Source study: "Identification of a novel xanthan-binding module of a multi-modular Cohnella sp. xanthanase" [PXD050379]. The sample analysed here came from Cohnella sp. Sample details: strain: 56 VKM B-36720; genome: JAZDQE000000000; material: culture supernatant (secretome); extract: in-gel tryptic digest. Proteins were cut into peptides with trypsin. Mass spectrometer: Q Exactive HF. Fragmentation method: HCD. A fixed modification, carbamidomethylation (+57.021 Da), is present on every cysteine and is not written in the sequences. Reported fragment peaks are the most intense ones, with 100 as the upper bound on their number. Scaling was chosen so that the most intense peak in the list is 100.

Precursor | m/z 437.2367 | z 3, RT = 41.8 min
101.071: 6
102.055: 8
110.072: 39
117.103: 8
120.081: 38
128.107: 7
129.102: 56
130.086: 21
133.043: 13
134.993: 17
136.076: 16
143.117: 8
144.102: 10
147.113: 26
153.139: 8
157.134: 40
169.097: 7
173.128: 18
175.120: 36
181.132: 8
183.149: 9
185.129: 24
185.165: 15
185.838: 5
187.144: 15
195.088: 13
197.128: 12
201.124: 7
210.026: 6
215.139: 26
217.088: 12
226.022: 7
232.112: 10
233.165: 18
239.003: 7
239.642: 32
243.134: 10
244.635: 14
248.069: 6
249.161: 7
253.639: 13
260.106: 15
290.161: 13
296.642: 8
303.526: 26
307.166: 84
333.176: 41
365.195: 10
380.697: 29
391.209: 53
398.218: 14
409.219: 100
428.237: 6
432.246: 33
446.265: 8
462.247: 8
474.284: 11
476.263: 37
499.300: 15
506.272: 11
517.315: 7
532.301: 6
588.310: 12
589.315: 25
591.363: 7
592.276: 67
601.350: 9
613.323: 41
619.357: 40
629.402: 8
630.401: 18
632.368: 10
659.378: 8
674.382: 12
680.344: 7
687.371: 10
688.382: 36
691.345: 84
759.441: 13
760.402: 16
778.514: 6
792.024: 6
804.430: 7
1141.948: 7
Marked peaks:
- 147.113: y1 +K
- 333.176: y3 +GE
- 432.246: y4 +V
- 592.276: y5 +C
- 296.642: y5^2
- 691.345: y6 +V
- 804.430: y7 +I
- 195.088: b2 +HG
- 409.219: b4 +LT
- 506.272: b5 +P
- 253.639: b5^2
- 619.357: b6 +I
- 129.102: y1-H2O
- 130.086: y1-NH3
- 290.161: b3-H2O
- 391.209: b4-H2O
- 244.635: b5-H2O^2
- 601.350: b6-H2O
- 591.363: a6
- 102.055: immonium E
- 110.072: immonium H
- 133.043: immonium C(cam)
Proposed peptides:
- HGLTPIVCVGEK (confidence 99%)
Calculated mass: 1308.6860 Da; Intensity explained: 41%; Measured neutral mass: 1308.688 Da; Residues the ladder does not order: H1-G2, L3-T4, G10-E11